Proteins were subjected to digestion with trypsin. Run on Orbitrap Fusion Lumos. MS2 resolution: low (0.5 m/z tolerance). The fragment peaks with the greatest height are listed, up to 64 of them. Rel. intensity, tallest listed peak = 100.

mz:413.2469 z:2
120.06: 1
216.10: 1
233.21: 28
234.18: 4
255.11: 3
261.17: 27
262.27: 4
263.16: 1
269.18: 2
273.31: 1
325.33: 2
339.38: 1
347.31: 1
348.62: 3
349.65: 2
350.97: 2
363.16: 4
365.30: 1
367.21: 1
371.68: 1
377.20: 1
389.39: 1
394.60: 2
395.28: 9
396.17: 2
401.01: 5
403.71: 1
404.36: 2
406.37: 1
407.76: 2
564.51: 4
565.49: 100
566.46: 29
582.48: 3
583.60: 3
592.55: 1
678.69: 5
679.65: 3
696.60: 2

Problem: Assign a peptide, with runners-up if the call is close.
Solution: {"FLFALSK": 0.99}

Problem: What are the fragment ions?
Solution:
  565.49 y5+
  678.69 y6+
  261.17 b2+
  233.21 a2+
  564.51 a5+
  404.36 precursor-H2O++
  566.46 y5+ isotope

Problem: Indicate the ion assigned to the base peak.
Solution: The peak at m/z 565.49 is the ion y5+, which here means the last 5 residues (FALSK), charge 1+.